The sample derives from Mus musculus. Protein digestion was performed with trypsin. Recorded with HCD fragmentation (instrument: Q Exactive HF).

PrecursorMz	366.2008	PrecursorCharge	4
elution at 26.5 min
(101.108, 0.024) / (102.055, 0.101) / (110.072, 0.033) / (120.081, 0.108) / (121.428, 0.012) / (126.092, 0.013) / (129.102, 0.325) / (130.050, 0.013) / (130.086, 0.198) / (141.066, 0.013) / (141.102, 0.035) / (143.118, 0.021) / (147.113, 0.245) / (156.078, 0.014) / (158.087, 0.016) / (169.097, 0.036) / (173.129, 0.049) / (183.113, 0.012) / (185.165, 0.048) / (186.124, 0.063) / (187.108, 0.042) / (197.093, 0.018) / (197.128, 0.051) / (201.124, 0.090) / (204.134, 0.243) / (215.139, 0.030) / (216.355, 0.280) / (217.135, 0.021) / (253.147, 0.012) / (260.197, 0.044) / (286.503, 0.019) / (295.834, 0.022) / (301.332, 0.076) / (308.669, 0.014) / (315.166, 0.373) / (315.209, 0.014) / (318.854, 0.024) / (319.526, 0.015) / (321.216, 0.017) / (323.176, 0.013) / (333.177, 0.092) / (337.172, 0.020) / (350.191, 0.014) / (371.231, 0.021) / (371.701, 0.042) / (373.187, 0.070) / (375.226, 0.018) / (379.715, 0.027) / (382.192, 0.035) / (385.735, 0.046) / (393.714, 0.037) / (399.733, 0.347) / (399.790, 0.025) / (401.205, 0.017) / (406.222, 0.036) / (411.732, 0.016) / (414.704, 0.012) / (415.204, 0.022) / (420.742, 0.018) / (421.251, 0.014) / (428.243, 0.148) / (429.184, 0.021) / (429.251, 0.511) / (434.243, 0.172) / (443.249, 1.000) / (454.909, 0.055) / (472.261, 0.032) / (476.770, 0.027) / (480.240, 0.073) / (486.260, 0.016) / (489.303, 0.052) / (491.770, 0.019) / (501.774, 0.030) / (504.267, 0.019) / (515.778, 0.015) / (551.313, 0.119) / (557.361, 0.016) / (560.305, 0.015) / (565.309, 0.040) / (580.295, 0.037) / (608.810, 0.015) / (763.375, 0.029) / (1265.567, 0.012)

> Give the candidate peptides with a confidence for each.
VLGRRSESPFEGK, confident

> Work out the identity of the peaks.
443.249: b8^2+; 315.166: y3-H2O; 399.733: b7^2+; 129.102: y1-H2O; 147.113: y1; 204.134: y2; 130.086: y1-NH3; 434.243: b8-H2O^2+; 120.081: imm F; 102.055: imm E; 333.177: y3; 480.240: y4; 186.124: y2-H2O; 454.909: y12^3+; 185.165: a2; 187.108: y2-NH3; 565.309: b10^2+; 101.108: imm K; 295.834: b8^3+; 158.087: y3-H2O^2+

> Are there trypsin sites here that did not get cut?
Missed sites: 2, after R4 and R5.

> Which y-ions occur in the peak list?
y1, y2, y3, y4 and y12.

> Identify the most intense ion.
m/z 443.249 is assigned as b8^2+, that is, the first 8 residues (VLGRRSES), charge 2+.

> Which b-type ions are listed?
b7, b8 and b10.